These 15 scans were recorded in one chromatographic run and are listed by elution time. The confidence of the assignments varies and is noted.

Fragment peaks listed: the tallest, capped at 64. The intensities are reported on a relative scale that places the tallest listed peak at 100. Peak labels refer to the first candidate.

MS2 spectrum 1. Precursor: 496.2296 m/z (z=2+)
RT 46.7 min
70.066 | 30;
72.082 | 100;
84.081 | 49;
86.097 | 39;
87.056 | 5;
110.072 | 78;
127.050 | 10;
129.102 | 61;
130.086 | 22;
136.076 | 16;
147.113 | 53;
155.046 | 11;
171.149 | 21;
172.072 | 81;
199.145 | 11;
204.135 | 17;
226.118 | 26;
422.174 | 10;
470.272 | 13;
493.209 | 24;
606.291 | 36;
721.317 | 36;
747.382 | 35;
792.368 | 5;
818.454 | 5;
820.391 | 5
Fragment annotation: y1 +K = 147.11, y3 +C[+57.0215]D = 422.17, y4 +A = 493.21, y5 +L = 606.29, y6 +D = 721.32, y7 +V = 820.39, b2 +GN = 172.07, y1-H2O = 129.10, y1-NH3 = 130.09, b2-NH3 = 155.05, immonium V = 72.08, immonium K-NH3 = 84.08, immonium L/I = 86.10, immonium N = 87.06
What it could be:
1. GNVDLAC[+57.0215]DK	0.99
Precursor mass error: +0.6 ppm
Backbone bonds with an ion: 6 of 8
Order not shown by the fragments: G1-N2, C7-D8

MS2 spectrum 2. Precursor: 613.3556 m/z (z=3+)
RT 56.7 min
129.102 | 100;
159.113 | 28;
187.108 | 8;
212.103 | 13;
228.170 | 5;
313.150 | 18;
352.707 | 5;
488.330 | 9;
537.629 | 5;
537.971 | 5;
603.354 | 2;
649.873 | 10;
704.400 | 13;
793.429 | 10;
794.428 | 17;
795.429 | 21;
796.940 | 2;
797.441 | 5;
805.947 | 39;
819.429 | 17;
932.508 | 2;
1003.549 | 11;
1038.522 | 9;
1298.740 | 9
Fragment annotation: y4 = 488.33, y5 +D = 603.35, y6 +T = 704.40, y6++ = 352.71, y7 +D = 819.43, y8 +I = 932.51, y9 +A = 1003.55, y12 +PVV = 1298.74, y12++ = 649.87, y15++ +PNT = 805.95, y15+++ = 537.63, b2 +VK = 228.17, y15-H2O++ = 796.94, PNT internal = 313.15
What it could be:
1. VKPNTPVVAIDTDGKKR	0.99
Precursor mass error: +1.5 ppm
Backbone bonds with an ion: 8 of 16
Order not shown by the fragments: V1-K2, P3-T5, P6-V8, G14-R17

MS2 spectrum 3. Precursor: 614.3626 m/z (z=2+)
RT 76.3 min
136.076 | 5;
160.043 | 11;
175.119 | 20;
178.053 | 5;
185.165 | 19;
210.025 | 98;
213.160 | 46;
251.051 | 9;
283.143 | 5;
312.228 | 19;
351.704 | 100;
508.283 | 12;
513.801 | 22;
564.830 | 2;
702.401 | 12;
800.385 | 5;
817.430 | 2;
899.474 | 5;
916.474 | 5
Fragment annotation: y1 +R = 175.12, y7 = 702.40, y7++ = 351.70, y8 +D = 817.43, y10++ +VV = 508.28, y11++ +L = 564.83, b2 +VL = 213.16, b3 +V = 312.23, y9-NH3 = 899.47, a2 = 185.17
What it could be:
1. VLVVDGGGSLRR	0.99
Precursor mass error: +0.9 ppm
Backbone bonds with an ion: 6 of 11
Order not shown by the fragments: G6-R11

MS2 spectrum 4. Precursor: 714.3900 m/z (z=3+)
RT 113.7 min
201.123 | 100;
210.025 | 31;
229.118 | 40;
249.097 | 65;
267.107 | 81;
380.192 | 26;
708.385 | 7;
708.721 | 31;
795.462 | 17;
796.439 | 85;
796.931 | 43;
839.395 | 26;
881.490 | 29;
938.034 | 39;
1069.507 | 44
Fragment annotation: y7 = 795.46, y14++ = 796.44, y16++ +GL = 881.49, y17++ +L = 938.03, b2 +EH = 267.11, b3 +L = 380.19, b2-H2O = 249.10, parent-H2O+++ = 708.39, parent-NH3+++ = 708.72
What it could be:
1. EHLGLPNKDDVKTGIITYK	0.60

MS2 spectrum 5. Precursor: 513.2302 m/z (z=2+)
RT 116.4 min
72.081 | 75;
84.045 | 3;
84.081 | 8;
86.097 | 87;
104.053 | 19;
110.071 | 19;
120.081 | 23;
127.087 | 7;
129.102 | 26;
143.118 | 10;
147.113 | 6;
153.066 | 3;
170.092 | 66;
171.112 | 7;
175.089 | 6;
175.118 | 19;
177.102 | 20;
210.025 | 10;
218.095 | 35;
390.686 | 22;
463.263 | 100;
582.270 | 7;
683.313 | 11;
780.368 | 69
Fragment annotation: y1 +R = 175.12, y4 +MFE = 582.27, y5 +T = 683.31, y6 +P = 780.37, y6++ = 390.69, a2 = 218.10, immonium E-H2O = 84.05, immonium M = 104.05, immonium F = 120.08
What it could be:
1. NMPTMFER	0.98
Precursor mass error: -1.1 ppm
Backbone bonds with an ion: 4 of 7
Order not shown by the fragments: N1-M2, M5-E7

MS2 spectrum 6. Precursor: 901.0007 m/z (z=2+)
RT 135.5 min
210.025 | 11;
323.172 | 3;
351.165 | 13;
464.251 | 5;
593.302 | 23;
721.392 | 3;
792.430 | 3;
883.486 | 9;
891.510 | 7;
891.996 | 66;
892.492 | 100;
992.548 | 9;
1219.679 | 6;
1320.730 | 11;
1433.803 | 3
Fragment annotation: y5 = 593.30, y6 +K = 721.39, y8 +GL = 891.51, y9 +T = 992.55, y11 +NL = 1219.68, y12 +T = 1320.73, y13 +L = 1433.80, b4-NH3 = 351.17, b5-NH3 = 464.25, b8-NH3 = 792.43, parent-H2O++ = 892.00, parent-NH3++ = 892.49
What it could be:
1. QPAALTNLTGLKPTYGR	0.90
Precursor mass error: -1.4 ppm
Backbone bonds with an ion: 7 of 16
Order not shown by the fragments: Q1-A4, N7-L8, G10-L11, P13-R17

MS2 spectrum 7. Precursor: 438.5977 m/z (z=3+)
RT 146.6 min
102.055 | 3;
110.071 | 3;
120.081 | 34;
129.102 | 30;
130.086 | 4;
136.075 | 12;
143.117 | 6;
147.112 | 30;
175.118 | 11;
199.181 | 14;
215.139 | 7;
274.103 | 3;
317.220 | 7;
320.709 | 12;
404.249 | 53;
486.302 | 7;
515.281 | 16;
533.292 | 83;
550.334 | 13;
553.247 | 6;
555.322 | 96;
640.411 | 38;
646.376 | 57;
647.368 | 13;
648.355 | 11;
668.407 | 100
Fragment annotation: y1 +K = 147.11, y3 +GI = 317.22, y4 +S = 404.25, y5 +E = 533.29, y6 +I = 646.38, b5 = 555.32, b6 +L = 668.41, y1-H2O = 129.10, y1-NH3 = 130.09, y5-H2O = 515.28, a1 = 102.06, a6 = 640.41, ESG internal = 274.10
What it could be:
1. ERVLGLIESGIK	0.99
Precursor mass error: -0.1 ppm
Backbone bonds with an ion: 6 of 11
Order not shown by the fragments: E1-G5, G10-I11

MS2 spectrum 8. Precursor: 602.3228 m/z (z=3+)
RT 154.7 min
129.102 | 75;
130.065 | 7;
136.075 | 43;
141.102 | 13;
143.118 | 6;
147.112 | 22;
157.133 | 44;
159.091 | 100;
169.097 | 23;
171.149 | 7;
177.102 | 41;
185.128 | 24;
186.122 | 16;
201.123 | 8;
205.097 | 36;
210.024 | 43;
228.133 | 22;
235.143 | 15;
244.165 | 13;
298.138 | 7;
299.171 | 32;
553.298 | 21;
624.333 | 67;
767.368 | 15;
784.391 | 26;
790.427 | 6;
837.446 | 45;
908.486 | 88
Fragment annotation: y1 +K = 147.11, y5 = 553.30, y6 +A = 624.33, y8 +NV = 837.45, y9 +A = 908.49, b2 +AL = 185.13, b3 +N = 299.17, b8 = 784.39, y1-H2O = 129.10, b8-NH3 = 767.37, a2 = 157.13, GF-CO internal = 177.10, VT internal = 201.12, GF internal = 205.10, LN internal = 228.13
What it could be:
1. ALNVTGNNIANVATTGFK	0.90
Precursor mass error: -0.7 ppm
Backbone bonds with an ion: 8 of 17
Order not shown by the fragments: A1-L2, V4-N8, N11-V12, T14-F17

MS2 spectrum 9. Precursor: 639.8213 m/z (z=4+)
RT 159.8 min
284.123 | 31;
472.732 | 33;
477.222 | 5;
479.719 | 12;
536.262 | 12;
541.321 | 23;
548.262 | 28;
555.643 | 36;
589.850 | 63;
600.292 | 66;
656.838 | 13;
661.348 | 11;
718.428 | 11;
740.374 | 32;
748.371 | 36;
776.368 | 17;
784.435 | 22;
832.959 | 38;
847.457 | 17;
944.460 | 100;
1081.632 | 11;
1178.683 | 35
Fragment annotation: y4 = 477.22, y5 +A = 548.26, y6 +L = 661.35, y7 +D = 776.37, y9 +PA = 944.46, y9++ = 472.73, b9++ = 479.72, b10++ +L = 536.26, b11++ +Q = 600.29, b12++ +L = 656.84, b15-H2O++ = 748.37, PAD internal = 284.12
What it could be:
1. HDASEHPLALQLGGSVPADLAAC[+57.0215]AR	0.90
Precursor mass error: +0.4 ppm
Backbone bonds with an ion: 9 of 24
Order not shown by the fragments: H1-A9, G13-V16, P17-A18, A22-R25

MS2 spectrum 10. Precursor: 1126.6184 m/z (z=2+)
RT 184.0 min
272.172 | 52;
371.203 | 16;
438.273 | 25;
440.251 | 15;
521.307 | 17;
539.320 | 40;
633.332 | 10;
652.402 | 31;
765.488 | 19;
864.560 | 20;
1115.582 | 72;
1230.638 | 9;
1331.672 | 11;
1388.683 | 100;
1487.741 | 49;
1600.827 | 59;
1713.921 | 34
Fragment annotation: y3 +SHK = 371.20, y5 +YV = 633.33, y10 = 1115.58, y12 +TD = 1331.67, y13 +G = 1388.68, y14 +V = 1487.74, y15 +L = 1600.83, y16 +I = 1713.92, b5 = 440.25, b6 +V = 539.32, b7 +I = 652.40, b8 +L = 765.49, b9 +V = 864.56, b6-H2O = 521.31, PGLAV internal = 438.27
What it could be:
1. TPGLAVILVGTDPASQVYVSHK	0.90
Precursor mass error: +0.5 ppm
Backbone bonds with an ion: 9 of 21
Order not shown by the fragments: T1-A5, T11-D12, P13-V17, Y18-V19, S20-K22

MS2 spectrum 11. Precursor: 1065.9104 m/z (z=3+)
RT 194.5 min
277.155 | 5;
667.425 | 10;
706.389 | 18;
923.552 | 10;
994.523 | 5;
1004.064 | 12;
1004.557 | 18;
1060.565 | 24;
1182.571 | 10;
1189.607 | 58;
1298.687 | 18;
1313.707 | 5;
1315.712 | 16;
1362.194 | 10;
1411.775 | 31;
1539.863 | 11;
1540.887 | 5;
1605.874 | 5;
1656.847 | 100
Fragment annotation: y10 = 1189.61, y14 = 1656.85, b6 = 667.43, b8 +QQ = 923.55, b12 = 1298.69, b13 +I = 1411.78, b13++ = 706.39, b14 +K = 1539.86, b18++ = 1004.06, b18++ M+1 = 1004.56
What it could be:
1. LRVQAVQQFGGNIKPEQLPVELFEEQAK	0.60

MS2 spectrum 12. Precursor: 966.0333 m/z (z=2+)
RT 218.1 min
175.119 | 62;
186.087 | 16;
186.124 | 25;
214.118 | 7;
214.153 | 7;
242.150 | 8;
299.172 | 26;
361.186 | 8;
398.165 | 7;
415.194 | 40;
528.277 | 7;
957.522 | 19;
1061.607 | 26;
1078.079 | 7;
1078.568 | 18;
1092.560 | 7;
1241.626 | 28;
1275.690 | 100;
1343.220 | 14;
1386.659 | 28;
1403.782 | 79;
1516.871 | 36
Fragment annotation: y1 +R = 175.12, y9 = 1061.61, y11 +DV = 1275.69, y12 +K = 1403.78, y13 +L = 1516.87, b2 +NA = 186.09, b5 +SAA = 415.19, b6 +L = 528.28, b5-NH3 = 398.17, parent-NH3++ = 957.52
What it could be:
1. NASAALKDVDVVIFVVDR	0.90
Precursor mass error: -0.2 ppm
Backbone bonds with an ion: 6 of 17
Order not shown by the fragments: N1-A2, S3-A5, D8-V9, D10-D17

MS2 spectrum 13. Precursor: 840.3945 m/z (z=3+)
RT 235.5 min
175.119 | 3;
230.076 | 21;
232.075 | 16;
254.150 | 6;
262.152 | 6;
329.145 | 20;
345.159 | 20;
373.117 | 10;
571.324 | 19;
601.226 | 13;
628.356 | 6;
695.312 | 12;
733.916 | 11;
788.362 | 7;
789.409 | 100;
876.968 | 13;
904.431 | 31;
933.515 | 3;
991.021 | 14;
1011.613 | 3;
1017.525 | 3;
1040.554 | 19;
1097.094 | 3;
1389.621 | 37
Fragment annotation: y1 +R = 175.12, y2 +S = 262.15, y7 = 789.41, y8 +D = 904.43, y9 +I = 1017.53, y12 +PDC[+57.0215] = 1389.62, y12++ = 695.31, y13++ +W = 788.36, b2 +AC[+57.0215] = 232.08, b3 +L = 345.16, b6 +LGL = 628.36, PDC[+57.0215] internal = 373.12, PDC[+57.0215]ID internal = 601.23
What it could be:
1. AC[+57.0215]LLGLMGQWPDC[+57.0215]IDPSTIESR	0.90
Precursor mass error: -1.5 ppm
Backbone bonds with an ion: 10 of 21
Order not shown by the fragments: A1-C2, L4-L6, M7-Q9, P11-C13, P16-E20

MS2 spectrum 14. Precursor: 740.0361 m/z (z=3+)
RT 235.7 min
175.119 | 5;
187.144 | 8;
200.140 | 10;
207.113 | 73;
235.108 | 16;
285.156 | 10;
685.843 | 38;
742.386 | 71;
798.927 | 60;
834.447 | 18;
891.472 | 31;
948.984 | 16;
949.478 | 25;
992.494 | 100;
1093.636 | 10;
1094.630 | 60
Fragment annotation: y1 +R = 175.12, y13++ = 685.84, y14++ +L = 742.39, y15++ +L = 798.93, y16++ +A = 834.45, y17++ +N = 891.47, y18++ +D = 948.98, y19++ +S = 992.49, b2 +AY = 235.11, a2 = 207.11, y18++ M+1 = 949.48
What it could be:
1. AYSDNALLSFAAAFEATGSRR	0.90
Precursor mass error: +2.3 ppm
Backbone bonds with an ion: 8 of 20
Order not shown by the fragments: A1-Y2, S9-R20

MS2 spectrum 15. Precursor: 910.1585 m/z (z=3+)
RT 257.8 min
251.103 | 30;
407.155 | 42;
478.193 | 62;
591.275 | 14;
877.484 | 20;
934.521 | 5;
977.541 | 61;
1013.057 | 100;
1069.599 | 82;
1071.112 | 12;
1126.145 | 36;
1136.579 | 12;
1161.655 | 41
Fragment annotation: y15++ = 877.48, y17++ +SI = 977.54, y18++ +A = 1013.06, y19++ +L = 1069.60, y20++ +L = 1126.15, y21++ +A = 1161.66, b3 +DYQ = 407.16, b4 +A = 478.19, b5 +L = 591.28, a2 = 251.10
What it could be:
1. DYQALLASIAGRPDFHLIQTVMLR	0.90
Precursor mass error: +0.2 ppm
Backbone bonds with an ion: 6 of 23
Order not shown by the fragments: D1-Q3, S8-I9, A10-R24

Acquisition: Sample origin: Pseudomonas putida KT2440. Conditions of this sample: strain: PaW85 (KT2440 isogenic); material: whole cells; genotype: wild type; medium: M9 glucose + casamino acids; time: mid-log phase. Proteins were proteolysed with trypsin. The experiment used LTQ Orbitrap XL as its mass spectrometer.